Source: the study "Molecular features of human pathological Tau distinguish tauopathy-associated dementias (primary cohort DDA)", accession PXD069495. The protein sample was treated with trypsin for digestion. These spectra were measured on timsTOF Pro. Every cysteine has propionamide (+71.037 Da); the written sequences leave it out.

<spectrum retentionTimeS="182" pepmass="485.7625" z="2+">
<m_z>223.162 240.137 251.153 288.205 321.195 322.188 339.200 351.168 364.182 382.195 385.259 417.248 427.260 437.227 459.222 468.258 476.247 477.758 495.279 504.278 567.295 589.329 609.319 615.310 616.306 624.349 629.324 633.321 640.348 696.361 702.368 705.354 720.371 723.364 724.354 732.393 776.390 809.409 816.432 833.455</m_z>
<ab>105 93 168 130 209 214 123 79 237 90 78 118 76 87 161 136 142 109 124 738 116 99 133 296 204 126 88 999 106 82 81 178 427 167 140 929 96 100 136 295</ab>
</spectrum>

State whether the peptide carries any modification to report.
None to report.

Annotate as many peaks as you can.
476.25 is y4, 589.33 is y5 +I, 720.37 is y6 +M, 833.46 is y7 +L, 251.15 is b2 +HL, 382.20 is b3 +M, 495.28 is b4 +I, 609.32 is b5 +N, 723.36 is b6 +N, 459.22 is y4-NH3, 702.37 is y6-H2O, 816.43 is y7-NH3, 364.18 is b3-H2O, 705.35 is b6-H2O

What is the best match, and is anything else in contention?
1. HLMINNTK [99%]

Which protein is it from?
Dynamin-2 (DNM2, P50570), residues 681 to 688 (shared; other genes: 1).

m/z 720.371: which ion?
The peak at m/z 720.371 is y6: the last 6 residues (MINNTK), charge 1+.

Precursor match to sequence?
By calculation the m/z is 485.7606, which means an error of +4.0 ppm.